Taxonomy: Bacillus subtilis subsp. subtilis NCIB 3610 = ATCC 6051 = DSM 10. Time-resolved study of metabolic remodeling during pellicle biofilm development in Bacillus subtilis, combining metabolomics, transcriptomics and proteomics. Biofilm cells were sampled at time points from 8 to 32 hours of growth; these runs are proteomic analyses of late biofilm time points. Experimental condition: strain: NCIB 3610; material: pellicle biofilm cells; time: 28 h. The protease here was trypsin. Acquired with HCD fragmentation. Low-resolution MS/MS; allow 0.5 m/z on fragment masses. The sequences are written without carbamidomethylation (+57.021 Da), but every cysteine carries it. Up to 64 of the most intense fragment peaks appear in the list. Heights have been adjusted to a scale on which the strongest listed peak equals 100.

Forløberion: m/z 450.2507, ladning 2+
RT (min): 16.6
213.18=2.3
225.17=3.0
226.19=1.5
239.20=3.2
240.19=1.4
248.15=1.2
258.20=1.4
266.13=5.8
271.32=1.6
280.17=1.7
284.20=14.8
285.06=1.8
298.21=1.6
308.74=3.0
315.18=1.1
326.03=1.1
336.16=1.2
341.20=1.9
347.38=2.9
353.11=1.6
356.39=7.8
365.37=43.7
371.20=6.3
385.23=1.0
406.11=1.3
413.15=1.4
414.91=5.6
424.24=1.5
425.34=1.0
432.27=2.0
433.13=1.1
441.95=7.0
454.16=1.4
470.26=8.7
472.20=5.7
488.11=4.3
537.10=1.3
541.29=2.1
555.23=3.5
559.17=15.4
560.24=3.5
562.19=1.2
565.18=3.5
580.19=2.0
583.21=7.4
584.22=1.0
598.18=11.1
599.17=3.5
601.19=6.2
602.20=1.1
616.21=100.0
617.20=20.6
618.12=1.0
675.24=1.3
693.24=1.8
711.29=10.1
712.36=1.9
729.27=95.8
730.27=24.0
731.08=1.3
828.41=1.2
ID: AVIGSTSHK (99%)
Formula: C38H66N12O13 | Theoretical neutral mass: 898.4872 Da | Mass error: -0.4 ppm | Intensity explained: 76% | Bond coverage: 6 of 8 | Protein: UDP-glucose 6-dehydrogenase TuaD (tuaD, O32271) | Residues: 169-177 | Taxon: Bacillus subtilis | Order taken from the database: S7-K9
Ion assignments:
371.20	y3+
472.20	y4+
559.17	y5+
616.21	y6+
308.74	y6++
729.27	y7+
365.37	y7++
414.91	y8++
541.29	y5-H2O+
711.29	y7-H2O+
284.20	y2+ or b3+
598.18	b7-H2O+ or y6-H2O+
560.24	y5+ isotope
617.20	y6+ isotope
712.36	y7-H2O+ isotope
730.27	y7+ isotope